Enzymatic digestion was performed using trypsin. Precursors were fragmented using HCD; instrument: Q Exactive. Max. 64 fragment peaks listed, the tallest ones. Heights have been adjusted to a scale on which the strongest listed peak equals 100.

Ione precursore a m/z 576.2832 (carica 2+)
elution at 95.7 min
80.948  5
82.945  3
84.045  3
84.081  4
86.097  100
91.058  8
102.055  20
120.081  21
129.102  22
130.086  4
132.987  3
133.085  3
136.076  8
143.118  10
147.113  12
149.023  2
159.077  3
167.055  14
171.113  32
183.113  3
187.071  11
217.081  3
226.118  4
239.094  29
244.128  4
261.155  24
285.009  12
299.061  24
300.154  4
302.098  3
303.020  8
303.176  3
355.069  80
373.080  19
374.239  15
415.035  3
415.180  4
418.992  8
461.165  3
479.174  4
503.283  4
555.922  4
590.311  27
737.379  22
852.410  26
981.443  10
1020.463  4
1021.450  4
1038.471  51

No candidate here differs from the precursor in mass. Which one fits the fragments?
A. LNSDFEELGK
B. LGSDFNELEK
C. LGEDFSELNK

(C)

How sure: very strong, 99%
Annotated peaks: 86.097 = imm. L/I, 1038.471 = y9+, 171.113 = b2+, 590.311 = y5+, 852.410 = y7+, 261.155 = y2+, 737.379 = y6+, 129.102 = y1-H2O+, 120.081 = imm. F, 102.055 = imm. E, 374.239 = y3+, 147.113 = y1+, 187.071 = internal-GE, 143.118 = a2+, 981.443 = y8+, 1020.463 = y9-H2O+, 300.154 = b3+, 1021.450 = y9-NH3+, 130.086 = y1-NH3+, 503.283 = y4+, 244.128 = y2-NH3+, 84.081 = imm. K-NH3, 415.180 = b4+, 479.174 = internal-EDFS, 84.045 = imm. E-H2O, 302.098 = internal-GED, 159.077 = internal-GE-CO, 217.081 = internal-SE